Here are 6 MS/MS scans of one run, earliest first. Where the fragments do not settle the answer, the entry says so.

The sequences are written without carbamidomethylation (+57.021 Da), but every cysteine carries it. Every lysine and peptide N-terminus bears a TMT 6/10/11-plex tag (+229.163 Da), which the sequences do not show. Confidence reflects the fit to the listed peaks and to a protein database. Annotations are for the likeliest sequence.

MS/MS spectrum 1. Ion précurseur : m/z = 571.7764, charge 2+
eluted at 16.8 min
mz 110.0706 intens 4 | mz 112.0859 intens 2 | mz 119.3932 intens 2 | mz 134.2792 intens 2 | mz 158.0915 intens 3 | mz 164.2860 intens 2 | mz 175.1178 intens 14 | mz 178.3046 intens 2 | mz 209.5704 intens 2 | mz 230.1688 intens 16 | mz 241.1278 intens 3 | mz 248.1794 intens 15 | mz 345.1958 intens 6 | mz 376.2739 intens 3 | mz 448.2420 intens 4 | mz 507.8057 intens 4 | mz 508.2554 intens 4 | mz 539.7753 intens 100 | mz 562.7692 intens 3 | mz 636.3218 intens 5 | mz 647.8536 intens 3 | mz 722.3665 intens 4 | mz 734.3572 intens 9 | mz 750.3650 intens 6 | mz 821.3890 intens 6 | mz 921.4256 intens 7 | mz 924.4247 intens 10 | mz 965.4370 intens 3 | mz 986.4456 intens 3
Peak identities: 112.0859 Imm-R-NH3, 158.0915 y1-NH3, 175.1178 y1, 230.1688 whole tag, 345.1958 b1, 508.2554 b2, 539.7753 precursor-CH4SO 2+, 562.7692 precursor-H2O 2+, 636.3218 b3, 722.3665 a4, 734.3572 y6-CH4SO, 750.3650 b4, 821.3890 b5
Possible sequences:
  DYQNAM(ox)R: probable
Modifications: oxidation on M6
Theoretical neutral mass: 1141.5389 Da
Species: Mus musculus
Residues the ladder does not order: none

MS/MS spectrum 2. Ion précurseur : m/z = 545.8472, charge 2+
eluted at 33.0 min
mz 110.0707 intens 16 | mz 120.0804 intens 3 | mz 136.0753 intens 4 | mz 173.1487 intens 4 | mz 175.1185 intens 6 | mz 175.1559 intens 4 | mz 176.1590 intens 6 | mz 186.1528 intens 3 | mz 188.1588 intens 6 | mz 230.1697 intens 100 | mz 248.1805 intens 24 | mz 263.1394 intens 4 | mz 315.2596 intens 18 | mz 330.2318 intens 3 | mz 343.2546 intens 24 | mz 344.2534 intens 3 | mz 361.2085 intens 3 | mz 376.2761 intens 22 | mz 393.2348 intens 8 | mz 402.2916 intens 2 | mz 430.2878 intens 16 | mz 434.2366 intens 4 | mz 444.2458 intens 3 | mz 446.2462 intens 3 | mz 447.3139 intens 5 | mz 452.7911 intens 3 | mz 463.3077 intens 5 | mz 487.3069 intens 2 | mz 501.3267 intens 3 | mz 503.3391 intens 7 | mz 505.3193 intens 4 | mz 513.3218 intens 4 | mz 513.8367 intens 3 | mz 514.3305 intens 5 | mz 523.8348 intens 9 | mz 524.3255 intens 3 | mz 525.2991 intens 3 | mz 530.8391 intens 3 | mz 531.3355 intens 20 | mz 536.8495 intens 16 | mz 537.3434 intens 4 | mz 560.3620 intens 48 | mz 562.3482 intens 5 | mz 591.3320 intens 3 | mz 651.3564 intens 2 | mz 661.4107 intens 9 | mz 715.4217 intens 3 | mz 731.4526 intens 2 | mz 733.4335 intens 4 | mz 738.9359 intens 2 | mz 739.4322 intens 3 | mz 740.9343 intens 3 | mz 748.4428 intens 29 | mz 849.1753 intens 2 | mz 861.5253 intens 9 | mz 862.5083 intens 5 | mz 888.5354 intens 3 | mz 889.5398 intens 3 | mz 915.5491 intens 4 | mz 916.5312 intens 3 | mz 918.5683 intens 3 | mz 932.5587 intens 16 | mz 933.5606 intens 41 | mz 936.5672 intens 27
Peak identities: none made
Possible sequences: none found

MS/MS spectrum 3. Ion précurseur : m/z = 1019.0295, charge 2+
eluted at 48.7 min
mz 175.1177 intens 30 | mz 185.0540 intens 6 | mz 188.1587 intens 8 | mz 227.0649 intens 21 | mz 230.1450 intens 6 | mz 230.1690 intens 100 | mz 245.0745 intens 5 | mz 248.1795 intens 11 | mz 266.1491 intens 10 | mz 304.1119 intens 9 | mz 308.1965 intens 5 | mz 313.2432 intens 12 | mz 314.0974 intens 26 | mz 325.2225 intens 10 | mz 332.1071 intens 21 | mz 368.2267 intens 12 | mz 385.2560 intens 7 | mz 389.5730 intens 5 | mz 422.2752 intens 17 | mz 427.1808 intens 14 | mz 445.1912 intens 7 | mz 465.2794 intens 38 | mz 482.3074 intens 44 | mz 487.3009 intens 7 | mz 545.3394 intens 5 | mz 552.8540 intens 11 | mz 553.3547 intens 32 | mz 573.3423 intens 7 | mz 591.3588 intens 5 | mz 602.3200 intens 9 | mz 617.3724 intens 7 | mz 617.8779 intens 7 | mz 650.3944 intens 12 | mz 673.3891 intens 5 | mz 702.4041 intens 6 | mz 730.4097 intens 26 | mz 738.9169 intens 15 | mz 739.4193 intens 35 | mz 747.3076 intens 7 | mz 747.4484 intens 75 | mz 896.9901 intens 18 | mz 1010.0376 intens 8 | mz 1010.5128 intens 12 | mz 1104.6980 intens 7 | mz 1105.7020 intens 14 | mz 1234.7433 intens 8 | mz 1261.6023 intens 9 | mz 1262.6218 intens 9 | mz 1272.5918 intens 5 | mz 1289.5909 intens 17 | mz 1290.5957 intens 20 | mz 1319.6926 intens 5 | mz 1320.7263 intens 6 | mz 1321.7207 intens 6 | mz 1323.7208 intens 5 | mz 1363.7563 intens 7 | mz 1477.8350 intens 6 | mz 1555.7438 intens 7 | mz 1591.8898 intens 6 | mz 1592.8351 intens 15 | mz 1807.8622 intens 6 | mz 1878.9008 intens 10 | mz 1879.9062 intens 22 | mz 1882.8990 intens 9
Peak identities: none made
Possible sequences: no confident match

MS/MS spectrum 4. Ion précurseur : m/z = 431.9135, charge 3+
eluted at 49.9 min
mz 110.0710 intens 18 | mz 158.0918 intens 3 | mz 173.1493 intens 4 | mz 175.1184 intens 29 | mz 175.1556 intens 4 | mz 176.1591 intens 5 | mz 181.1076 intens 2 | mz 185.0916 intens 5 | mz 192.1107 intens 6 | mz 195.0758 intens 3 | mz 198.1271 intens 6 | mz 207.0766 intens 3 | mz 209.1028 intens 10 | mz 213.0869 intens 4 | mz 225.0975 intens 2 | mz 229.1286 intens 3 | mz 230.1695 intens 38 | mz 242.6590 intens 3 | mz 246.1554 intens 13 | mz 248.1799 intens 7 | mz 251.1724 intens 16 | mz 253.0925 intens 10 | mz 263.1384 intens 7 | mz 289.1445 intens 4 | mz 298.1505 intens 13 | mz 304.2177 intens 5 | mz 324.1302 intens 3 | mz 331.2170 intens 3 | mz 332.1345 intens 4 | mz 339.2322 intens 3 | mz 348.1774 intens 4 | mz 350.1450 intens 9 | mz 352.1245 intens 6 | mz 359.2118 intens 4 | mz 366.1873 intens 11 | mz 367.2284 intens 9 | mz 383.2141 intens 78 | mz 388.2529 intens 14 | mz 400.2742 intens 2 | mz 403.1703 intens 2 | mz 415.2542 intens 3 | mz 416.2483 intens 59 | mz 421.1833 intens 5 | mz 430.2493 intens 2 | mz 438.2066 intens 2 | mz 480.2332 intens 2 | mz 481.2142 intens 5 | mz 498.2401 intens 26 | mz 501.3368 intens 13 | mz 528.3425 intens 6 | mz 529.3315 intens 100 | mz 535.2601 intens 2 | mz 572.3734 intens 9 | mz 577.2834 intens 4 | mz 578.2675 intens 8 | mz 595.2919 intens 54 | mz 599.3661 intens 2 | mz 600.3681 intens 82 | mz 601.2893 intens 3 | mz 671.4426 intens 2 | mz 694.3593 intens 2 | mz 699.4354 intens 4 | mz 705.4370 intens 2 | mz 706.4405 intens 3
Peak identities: none made
Possible sequences: no reliable match

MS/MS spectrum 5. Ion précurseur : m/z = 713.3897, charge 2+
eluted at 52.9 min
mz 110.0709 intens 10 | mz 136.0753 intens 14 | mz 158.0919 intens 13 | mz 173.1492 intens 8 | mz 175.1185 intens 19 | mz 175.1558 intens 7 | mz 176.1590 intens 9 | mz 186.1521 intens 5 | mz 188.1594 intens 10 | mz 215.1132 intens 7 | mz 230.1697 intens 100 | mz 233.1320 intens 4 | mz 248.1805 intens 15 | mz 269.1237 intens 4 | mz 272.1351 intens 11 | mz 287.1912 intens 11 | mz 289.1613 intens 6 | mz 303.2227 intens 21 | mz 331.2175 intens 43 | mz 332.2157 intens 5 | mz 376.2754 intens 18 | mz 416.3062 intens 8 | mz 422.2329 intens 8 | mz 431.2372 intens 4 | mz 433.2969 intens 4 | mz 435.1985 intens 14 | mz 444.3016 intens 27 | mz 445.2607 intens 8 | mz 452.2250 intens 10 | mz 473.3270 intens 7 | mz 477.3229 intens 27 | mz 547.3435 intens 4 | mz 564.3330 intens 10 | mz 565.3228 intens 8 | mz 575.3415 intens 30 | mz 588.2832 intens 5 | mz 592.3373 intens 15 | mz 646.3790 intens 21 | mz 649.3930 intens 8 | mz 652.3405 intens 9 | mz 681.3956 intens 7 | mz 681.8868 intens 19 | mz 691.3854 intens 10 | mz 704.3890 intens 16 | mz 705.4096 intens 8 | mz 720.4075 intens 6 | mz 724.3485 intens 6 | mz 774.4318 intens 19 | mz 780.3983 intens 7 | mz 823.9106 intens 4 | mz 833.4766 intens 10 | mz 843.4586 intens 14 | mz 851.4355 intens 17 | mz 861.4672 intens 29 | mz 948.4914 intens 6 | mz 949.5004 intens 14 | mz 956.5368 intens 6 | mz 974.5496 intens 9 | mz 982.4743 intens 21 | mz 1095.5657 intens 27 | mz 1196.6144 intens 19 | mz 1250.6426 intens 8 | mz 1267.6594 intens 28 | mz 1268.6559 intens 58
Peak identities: 136.0753 Imm-Y, 158.0919 y1-NH3, 175.1185 y1, 215.1132 y2-NH3, 230.1697 whole tag, 272.1351 y3-NH3, 289.1613 y3, 303.2227 a1, 331.2175 b1, 416.3062 a2, 435.1985 y4-NH3, 444.3016 b2, 452.2250 y4, 547.3435 a3, 575.3415 b3, 646.3790 b4, 652.3405 y6, 704.3890 precursor-H2O 2+, 774.4318 b5, 780.3983 y7, 833.4766 a6, 843.4586 b6-H2O, 851.4355 y8, 861.4672 b6, 956.5368 b7-H2O, 974.5496 b7, 982.4743 y9, 1095.5657 y10
Possible sequences:
  TLMAQSIYGGR: confident
Modifications: only the fixed ones
Theoretical neutral mass: 1424.7649 Da
Residues the ladder does not order: none

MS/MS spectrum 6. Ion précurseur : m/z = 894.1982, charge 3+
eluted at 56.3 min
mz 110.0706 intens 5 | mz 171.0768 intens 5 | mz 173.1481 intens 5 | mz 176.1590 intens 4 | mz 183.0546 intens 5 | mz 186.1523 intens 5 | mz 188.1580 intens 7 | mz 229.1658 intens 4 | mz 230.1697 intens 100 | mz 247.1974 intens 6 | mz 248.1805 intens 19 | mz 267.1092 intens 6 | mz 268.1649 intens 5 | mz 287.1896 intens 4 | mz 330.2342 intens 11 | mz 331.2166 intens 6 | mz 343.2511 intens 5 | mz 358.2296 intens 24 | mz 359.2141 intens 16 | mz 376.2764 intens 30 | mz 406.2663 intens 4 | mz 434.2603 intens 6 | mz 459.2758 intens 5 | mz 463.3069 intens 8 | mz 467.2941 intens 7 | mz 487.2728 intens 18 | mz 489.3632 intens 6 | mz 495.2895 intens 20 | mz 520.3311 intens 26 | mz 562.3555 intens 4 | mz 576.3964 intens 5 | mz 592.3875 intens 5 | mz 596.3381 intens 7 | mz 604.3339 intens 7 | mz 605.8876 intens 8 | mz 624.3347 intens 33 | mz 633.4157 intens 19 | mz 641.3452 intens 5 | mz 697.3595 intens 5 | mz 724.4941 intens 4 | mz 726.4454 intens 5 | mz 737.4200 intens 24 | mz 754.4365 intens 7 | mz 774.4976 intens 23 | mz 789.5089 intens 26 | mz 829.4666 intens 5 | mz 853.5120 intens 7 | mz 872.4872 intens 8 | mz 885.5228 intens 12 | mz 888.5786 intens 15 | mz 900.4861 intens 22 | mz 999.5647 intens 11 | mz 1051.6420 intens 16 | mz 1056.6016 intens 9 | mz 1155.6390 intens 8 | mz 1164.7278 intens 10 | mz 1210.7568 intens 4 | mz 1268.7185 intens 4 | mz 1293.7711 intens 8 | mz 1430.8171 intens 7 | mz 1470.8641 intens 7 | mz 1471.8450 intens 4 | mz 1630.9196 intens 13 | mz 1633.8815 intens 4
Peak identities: 230.1697 whole tag, 268.1649 internal PGL, 331.2166 a1, 359.2141 b1, 376.2764 y1, 459.2758 a2, 487.2728 b2, 489.3632 y2, 576.3964 y3, 605.8876 b7 2+, 624.3347 b4-NH3, 641.3452 b4, 724.4941 internal PGLVK, 737.4200 b5-NH3, 754.4365 b5, 774.4976 y5, 853.5120 b6, 885.5228 y6-NH3, 1210.7568 b7, 1470.8641 y12
Possible sequences:
  EQPGLVKPPTSSVQPTSLK: confident
Modifications: only the fixed ones
Theoretical neutral mass: 2679.5780 Da
Species: Mus musculus
Residues the ladder does not order: P3-G4, P8-Q14, P15-T16
Apparently also in the isolation window: QHELYVGVLGSK (2+), giving 495.2895 b2, 520.3311 y3, 633.4157 y4, 789.5089 y6, 888.5786 y7, 900.4861 b5, 1051.6420 y8, 1155.6390 b8, 1164.7278 y9, 1293.7711 y10

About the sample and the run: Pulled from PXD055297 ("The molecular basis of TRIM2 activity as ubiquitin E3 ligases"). Species in the dataset: Homo sapiens and Mus musculus. Sample conditions: method: TMT isobaric labelling, high pH reversed-phase fractionation, nanoLC-MS/MS DDA; fraction: fraction 3. enzyme=trypsin. Spectra were acquired by HCD fragmentation.